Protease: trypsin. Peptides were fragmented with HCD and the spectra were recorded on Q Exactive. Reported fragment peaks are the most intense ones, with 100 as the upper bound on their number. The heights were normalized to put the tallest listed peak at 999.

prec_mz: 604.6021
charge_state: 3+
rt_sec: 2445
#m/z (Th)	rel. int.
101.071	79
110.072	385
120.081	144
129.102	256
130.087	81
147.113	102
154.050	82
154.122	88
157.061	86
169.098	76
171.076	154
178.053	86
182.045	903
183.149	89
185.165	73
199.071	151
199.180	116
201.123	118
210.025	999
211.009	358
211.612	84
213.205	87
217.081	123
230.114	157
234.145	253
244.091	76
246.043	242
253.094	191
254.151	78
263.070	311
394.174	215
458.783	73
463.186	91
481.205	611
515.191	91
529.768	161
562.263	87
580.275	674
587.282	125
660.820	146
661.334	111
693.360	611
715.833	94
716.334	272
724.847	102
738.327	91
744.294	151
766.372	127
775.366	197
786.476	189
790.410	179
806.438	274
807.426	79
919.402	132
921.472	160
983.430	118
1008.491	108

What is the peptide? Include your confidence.
* DM[Oxidation]TQFDHDIIVSC[Carbamidomethyl]SK, probability 99%

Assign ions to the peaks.
ion	m/z
imm(Q)	101.071
imm(H)	110.072
imm(F)	120.081
y1-H2O+	129.102
y1-NH3+	130.087
y1+	147.113
b2-CH4SO+	199.071
internal-TQ	230.114
y2+	234.145
internal-DH	253.094
b2+	263.070
y3+	394.174
y4+	481.205
internal-FDHD	515.191
y9++	529.768
y5-H2O+	562.263
y5+	580.275
y10++	587.282
y11++	660.820
y6+	693.360
y12-H2O++	715.833
y12-NH3++	716.334
y12++	724.847
y13-H2O++	766.372
y13++	775.366
y7+	806.438
y8+	921.472